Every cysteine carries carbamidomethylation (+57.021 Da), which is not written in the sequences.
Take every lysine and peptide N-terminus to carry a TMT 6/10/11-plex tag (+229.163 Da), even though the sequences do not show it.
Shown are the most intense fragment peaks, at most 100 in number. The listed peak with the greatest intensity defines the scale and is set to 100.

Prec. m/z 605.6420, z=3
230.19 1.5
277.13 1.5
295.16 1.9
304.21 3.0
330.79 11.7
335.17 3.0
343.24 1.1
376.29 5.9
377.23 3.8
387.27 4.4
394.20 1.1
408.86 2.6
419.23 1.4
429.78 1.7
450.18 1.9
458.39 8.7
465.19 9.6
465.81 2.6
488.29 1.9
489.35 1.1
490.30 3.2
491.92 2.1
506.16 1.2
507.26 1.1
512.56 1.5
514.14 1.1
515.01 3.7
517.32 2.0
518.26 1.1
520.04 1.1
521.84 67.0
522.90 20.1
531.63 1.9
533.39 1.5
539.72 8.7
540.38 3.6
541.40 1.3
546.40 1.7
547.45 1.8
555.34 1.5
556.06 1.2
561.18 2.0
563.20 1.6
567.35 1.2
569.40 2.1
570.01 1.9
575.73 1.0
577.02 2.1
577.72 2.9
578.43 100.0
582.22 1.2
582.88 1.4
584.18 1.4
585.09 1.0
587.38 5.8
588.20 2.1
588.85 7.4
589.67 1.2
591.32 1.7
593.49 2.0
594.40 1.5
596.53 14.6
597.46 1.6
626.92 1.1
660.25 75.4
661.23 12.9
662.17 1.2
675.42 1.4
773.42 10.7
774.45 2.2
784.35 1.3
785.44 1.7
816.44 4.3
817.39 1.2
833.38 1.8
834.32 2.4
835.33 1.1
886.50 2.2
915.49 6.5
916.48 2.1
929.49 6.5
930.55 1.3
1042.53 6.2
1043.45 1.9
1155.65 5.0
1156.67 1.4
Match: EEPSADALLPIDCR (confidence 99%)
Elemental formula: C74[13C]4H128N19[15N]O27S | Calculated monoisotopic mass: 1813.9083 Da | Mass error: -2.3 ppm | Share of listed intensity explained: 64% | Cleavages seen: 4 of 13 | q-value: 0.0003 | Residues whose order the peaks leave open: E1-A7, P10-D12, C13-R14
Peak labels:
  335.17 y2 +CR
  660.25 y5 +PID
  330.79 y5(2+)
  773.42 y6 +L
  387.27 y6(2+)
  886.50 y7 +L
  929.49 b7
  465.19 b7(2+)
  1042.53 b8 +L
  521.84 b8(2+)
  1155.65 b9 +L
  578.43 b9(2+)
  569.40 b9-18(2+)
  661.23 y5 isotope
  774.45 y6 isotope
  930.55 b7 isotope
  1043.45 b8 isotope
  1156.67 b9 isotope

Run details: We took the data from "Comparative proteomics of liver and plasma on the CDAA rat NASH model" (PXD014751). The sample material stems from Rattus norvegicus. Sample conditions: strain: Han Wistar (RjHan:WI); time: 12 weeks on diet; diet: CDAA and CSAA animals mixed in one TMT plex. Digestion: trypsin. Recorded with CID fragmentation (instrument: Orbitrap Fusion Lumos). Fragment masses are of low resolution, good to about 0.5 m/z.